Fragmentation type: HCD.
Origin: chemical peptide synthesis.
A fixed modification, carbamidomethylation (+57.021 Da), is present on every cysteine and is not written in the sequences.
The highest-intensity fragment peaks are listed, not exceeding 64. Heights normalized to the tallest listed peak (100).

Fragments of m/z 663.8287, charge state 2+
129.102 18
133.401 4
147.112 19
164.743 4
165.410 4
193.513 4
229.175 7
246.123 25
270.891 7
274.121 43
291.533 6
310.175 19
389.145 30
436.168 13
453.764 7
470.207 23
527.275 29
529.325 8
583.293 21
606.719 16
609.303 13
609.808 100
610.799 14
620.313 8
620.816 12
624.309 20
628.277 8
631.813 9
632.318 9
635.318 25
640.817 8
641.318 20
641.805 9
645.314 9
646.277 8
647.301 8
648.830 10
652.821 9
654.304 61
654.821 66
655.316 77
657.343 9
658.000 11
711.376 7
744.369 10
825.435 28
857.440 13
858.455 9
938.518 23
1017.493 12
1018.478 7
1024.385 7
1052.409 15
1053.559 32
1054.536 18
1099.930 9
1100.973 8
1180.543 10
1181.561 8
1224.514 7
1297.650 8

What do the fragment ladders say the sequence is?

Since the precursor at m/z 663.8287 has charge 2+, its neutral mass is 1325.643 Da.

y-ion ladder, read starting at the C-terminus, from H2O plus a proton (19.018):
y1 147.112: +128.094 = K
y2 310.175: +163.063 = Y
y3 470.207: +160.032 = C(+57.02)
y4 583.293: +113.086 = L/I
y5 711.376: +128.083 = K
y6 825.435: +114.059 = N
y7 938.518: +113.083 = L/I
y8 1053.559: +115.041 = D
MH+ - last y ion: 273.09 = a gap that this step does not resolve

b series, N-terminal residue first, counted from a proton (1.007):
b2 274.121: +273.114 = maybe C(+57.02) + L/I, or S + W; order not shown
b3 389.145: +115.024 = D
b ion 744.369: +355.224 = a gap that this step does not resolve
b ion 857.440: +113.071 = L/I
b ion 1180.543: +323.103 = maybe C(+57.02) + Y; order not shown
Last b ion to MH+ minus water: 128.10 = K

These steps get as far as [gap 273.114]DLNKLCYK, leaving the gaps open. L stands for leucine or isoleucine, which have the same mass.

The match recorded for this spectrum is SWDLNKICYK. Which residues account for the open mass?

The gap of 273.114 is SW, calculated 273.111.
Calculated mass 1325.644 Da; observed 1325.643 Da.

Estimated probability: 0.99
Assignments: precursor-NH3++ = 655.32, precursor-H2O++ = 654.82, b2 = 274.12, y8 = 1053.56, b3 = 389.15, y8++ = 527.28, y6 = 825.44, a2 = 246.12, y7 = 938.52, y3 = 470.21, y4 = 583.29, y1 = 147.11, y2 = 310.18, y1-H2O = 129.10, b7 = 857.44, b8 = 1017.49, y9++ isotope = 620.82, b9 = 1180.54, b6 = 744.37, y9++ = 620.31, y5 = 711.38